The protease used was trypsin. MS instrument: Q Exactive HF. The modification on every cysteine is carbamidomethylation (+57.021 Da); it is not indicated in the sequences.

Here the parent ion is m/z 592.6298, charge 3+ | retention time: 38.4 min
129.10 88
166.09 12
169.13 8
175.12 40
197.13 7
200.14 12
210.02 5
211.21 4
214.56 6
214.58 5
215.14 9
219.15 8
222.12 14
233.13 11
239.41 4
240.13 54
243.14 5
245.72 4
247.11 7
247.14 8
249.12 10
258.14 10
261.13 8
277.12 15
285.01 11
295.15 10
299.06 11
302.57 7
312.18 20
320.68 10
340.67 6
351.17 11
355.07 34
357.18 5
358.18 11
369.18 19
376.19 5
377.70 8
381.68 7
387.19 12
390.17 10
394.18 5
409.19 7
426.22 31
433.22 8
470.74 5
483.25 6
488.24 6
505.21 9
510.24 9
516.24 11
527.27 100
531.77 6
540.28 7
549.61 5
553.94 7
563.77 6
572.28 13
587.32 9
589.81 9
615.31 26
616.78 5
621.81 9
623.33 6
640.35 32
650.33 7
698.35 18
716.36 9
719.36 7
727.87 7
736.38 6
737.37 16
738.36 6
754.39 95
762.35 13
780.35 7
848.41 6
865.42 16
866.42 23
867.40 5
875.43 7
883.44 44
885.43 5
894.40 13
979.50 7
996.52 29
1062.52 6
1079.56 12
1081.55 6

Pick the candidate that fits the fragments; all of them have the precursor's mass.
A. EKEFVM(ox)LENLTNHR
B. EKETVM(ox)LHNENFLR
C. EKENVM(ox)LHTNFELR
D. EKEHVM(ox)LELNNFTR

The answer is EKEFVM(ox)LENLTNHR, option A. The matched b and y ions number 15 for A, 4 for B, 3 for C and 4 for D.

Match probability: 0.99
What each peak is: y1 175.12; internal LT-H2O 197.13; internal LT 215.14; internal FV-CO 219.15; internal M(ox)L-CO 233.13; b2-H2O 240.13; internal LE 243.14; internal VM(ox) 247.11; internal FV 247.14; internal EF-CO 249.12; b2 258.14; internal M(ox)L 261.13; internal EF 277.12; y2-NH3 295.15; y2 312.18; y5++ 320.68; internal LEN 357.18; internal EFV-H2O 358.18; b3-H2O 369.18; internal EFV 376.19; y6++ 377.70; b6-H2O++ 381.68; b3 387.19; internal M(ox)LE 390.17; internal FVM(ox) 394.18; y3-NH3 409.19; y3 426.22; y7-H2O++ 433.22; y4-NH3 510.24; b4-H2O 516.24; y4 527.27; y9-CH4SO++ 540.28; y13+++ 549.61; y9-NH3++ 563.77; y9++ 572.28; y10-CH4SO++ 589.81; b5-H2O 615.31; y10++ 621.81; y5-NH3 623.33; y5 640.35; b6-CH4SO 716.36; y6-H2O 736.38; y6-NH3 737.37; y6 754.39; b6-H2O 762.35; b6 780.35; y7-H2O 865.42; y7-NH3 866.42; b7-H2O 875.43; y7 883.44; y8 996.52; y9-CH4SO 1079.56